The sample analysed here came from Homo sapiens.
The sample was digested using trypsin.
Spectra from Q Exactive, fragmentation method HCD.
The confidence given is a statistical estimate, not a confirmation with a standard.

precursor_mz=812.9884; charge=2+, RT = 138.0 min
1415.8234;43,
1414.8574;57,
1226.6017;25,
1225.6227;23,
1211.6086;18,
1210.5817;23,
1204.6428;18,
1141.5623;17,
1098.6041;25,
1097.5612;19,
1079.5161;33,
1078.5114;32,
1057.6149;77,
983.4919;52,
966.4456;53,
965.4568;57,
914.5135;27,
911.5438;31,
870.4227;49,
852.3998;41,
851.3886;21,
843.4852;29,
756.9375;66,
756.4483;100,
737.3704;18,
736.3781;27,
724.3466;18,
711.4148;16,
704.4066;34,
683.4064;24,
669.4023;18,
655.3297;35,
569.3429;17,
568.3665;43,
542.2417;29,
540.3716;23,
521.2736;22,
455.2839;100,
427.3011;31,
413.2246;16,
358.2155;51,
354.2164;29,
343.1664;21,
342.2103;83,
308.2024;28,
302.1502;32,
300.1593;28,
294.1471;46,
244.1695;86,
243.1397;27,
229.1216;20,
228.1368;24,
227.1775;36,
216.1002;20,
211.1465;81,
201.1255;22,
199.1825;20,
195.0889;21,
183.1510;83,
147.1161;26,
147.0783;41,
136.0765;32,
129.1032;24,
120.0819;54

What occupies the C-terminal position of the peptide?
Glutamine, i.e. Q.

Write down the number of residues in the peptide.
Residue count: 14.

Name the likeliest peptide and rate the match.
IPPLFPQKPLSLFQ
Confidence in the match: 99%

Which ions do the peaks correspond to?
m/z 147.0783: y1
m/z 294.1471: y2
m/z 704.4066: y6
m/z 1057.6149: y9
m/z 756.4483: y13(2+)
m/z 211.1465: b2
m/z 308.2024: b3
m/z 183.1510: a2
m/z 354.2164: int PQK
m/z 358.2155: int PLF
m/z 120.0819: imm(F)

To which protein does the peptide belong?
Cell cycle and apoptosis regulator protein 2 (CCAR2, Q8N163), residues 155 to 168.